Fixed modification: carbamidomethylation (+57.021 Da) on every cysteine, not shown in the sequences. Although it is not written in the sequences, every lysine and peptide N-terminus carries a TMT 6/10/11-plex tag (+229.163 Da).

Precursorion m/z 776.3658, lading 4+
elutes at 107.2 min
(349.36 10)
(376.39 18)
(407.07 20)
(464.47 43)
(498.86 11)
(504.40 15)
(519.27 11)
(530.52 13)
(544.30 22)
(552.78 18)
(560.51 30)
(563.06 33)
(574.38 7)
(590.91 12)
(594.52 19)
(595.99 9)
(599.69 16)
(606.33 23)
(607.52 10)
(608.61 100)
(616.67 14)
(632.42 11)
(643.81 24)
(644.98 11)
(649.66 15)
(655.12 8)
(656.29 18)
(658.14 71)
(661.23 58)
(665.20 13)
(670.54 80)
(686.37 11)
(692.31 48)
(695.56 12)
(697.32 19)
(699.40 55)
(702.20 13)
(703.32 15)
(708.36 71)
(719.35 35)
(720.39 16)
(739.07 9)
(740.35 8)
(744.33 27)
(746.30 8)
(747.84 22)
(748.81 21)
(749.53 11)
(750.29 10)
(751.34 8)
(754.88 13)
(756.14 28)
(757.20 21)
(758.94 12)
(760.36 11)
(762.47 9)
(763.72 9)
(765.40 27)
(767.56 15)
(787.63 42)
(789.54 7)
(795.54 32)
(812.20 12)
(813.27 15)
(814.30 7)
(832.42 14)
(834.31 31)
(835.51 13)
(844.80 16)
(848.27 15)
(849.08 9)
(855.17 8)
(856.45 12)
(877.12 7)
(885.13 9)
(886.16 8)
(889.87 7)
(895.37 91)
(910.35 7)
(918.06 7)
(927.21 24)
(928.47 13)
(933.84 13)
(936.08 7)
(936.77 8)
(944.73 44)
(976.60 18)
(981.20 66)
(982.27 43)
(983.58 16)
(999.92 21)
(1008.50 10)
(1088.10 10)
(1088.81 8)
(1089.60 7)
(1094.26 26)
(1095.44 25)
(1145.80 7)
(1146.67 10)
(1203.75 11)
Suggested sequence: SNEHDDCQVTNPSTGHLFDLSSLSGR
P(correct): 0.99
Also possible: none in contention
Modified residues: only the fixed ones | Precursor error: +0.9 ppm | Intensity explained: 46% | Bond coverage: 17 of 25 | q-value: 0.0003 | Protein match: Cation-independent mannose-6-phosphate receptor (IGF2R, P11717) | Location: 1510-1535
Ions assigned:
y5+	519.27
y6+	606.33
y7+	719.35
y8+	834.31
y9+	981.20
y10+	1094.26
y13++	695.56
y14++	739.07
y15++	787.63
y17++	895.37
y18++	944.73
y19++	1008.50
y20++	1088.81
y21++	1145.80
y22++	1203.75
b4+	697.32
b5+	812.20
b6+	927.21
b7++	544.30
b8++	608.61
b9++	658.14
b10++	708.36
b11++	765.40
b15++	936.77
b16+++	670.54
b19+++	795.54
b6-NH3+	910.35
y6+ M+1	607.52
y7+ M+1	720.39
y9+ M+1	982.27

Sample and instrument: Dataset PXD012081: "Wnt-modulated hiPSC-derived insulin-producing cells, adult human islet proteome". organism=Homo sapiens. Experimental condition: run type: fraction series; material: hiPSC-derived pancreatic endocrine cells and adult pancreatic islets (mixed in TMT pool); extract: basic pH reversed-phase peptide fraction. Peptides were produced with trypsin as the protease. The spectra come from Orbitrap Fusion, and fragmentation was by CID. Fragment m/z values are accurate only to about 0.5.